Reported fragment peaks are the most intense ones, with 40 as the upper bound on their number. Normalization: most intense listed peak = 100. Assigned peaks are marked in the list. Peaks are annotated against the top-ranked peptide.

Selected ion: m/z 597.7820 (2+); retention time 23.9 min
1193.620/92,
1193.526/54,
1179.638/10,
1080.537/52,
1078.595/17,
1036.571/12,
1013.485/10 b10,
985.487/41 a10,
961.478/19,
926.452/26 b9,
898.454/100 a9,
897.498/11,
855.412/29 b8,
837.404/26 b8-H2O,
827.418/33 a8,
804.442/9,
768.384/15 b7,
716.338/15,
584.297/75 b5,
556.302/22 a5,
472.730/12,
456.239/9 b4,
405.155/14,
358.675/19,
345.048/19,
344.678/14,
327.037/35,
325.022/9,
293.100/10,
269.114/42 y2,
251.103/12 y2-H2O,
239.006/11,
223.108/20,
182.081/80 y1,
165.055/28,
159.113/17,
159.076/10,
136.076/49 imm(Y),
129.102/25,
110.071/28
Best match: MPRAQPSSASY (confidence 0.99)
Modified residues: none | Chemical formula: C50H79N15O17S | Error: -0.4 ppm | Explained intensity: 50% | Bonds covered: 6 of 10 | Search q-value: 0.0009 | Organism: Homo sapiens | Residues the ladder does not order: M1-A4, P6-S7

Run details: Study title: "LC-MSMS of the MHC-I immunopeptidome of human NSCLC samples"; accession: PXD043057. Organism: Homo sapiens. Sample conditions: material: lung tumor tissue; clinical group: non-small cell lung carcinoma; extract: MHC class I immunoprecipitation (W6/32), eluted peptides. No protease digestion was performed before the peptides were measured. The peptides were measured on orbitrap.